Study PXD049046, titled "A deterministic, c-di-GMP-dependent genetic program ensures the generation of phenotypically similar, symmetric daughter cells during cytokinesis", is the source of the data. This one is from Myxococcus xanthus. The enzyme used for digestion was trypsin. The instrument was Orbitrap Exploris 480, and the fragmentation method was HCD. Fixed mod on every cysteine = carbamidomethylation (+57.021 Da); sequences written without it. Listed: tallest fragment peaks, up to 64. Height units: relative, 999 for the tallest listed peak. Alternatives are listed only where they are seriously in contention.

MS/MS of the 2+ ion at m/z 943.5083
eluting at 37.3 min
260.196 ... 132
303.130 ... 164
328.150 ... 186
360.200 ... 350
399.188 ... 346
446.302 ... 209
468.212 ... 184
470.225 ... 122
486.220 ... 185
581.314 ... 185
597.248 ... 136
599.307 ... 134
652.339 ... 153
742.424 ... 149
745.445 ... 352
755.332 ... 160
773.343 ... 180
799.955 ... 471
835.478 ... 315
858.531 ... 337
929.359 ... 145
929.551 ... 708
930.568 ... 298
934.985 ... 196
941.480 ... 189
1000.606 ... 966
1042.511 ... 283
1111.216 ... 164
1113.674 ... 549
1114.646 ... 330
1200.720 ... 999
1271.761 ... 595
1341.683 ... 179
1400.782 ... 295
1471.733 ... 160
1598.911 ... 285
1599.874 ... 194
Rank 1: TDAPTEASLAALDLASVIK
ID confidence: 0.99
Modifications: none
Molecular formula: C82H140N20O30
Cleavages seen: 12 of 18
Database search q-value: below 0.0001
Protein: histidine kinase (BHS09_19940, A0AAE6G1A9)
Neutral mass: 1885.002 Da
Order not shown by the fragments: T1-D2, P4-T5, D13-A15, S16-V17, I18-K19
Labelled peaks: 260.196 (y2), 446.302 (y4), 745.445 (y7), 858.531 (y8), 929.551 (y9), 1000.606 (y10), 1113.674 (y11), 1200.720 (y12), 1271.761 (y13), 1400.782 (y14), 1598.911 (y16), 799.955 (y16++), 835.478 (y17++), 486.220 (b5), 773.343 (b8), 742.424 (y15-H2O++), 468.212 (b5-H2O), 597.248 (b6-H2O), 755.332 (b8-H2O), 934.985 (prec-NH3++), 328.150 (internal-PTE), 399.188 (internal-APTE), 599.307 (internal-PTEASL)